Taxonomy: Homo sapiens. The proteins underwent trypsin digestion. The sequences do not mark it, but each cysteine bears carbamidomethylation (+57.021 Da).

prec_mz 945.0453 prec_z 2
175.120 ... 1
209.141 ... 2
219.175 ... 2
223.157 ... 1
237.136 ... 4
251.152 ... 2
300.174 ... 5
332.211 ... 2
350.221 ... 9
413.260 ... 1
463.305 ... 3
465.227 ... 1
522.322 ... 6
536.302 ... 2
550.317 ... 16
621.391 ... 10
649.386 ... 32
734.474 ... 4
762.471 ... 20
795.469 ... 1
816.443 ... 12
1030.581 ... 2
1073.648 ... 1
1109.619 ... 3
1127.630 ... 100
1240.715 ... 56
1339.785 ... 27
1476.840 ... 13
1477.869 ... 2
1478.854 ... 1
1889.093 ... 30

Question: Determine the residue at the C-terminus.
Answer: The residue is arginine (R).

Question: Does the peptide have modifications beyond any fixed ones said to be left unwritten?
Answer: The answer is no.

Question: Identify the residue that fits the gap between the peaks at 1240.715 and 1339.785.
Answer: The separation is 99.070, consistent with valine (V) at residue mass 99.068.

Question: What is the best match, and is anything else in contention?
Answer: {"LWLHVLPTLPGTLCLR": "very strong, 99%"}

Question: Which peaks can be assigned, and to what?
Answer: 175.120 y1; 816.443 y7; 1030.581 y9; 1127.630 y10; 1240.715 y11; 1339.785 y12; 1476.840 y13; 795.469 y14++; 300.174 b2; 413.260 b3; 550.317 b4; 649.386 b5; 762.471 b6; 1073.648 b9; 1109.619 y10-H2O; 522.322 a4; 621.391 a5; 734.474 a6; 1889.093 parent; 209.141 internal HV-CO; 223.157 internal LH-CO; 237.136 internal HV; 251.152 internal LH; 350.221 internal LHV; 463.305 internal LHVL; 536.302 internal WLHV

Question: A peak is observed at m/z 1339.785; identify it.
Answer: That peak, m/z 1339.785, is y12: the last 12 residues (VLPTLPGTLCLR), charge 1+.

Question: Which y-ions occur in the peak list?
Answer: y1, y7, y9, y10, y11, y12, y13 and y14.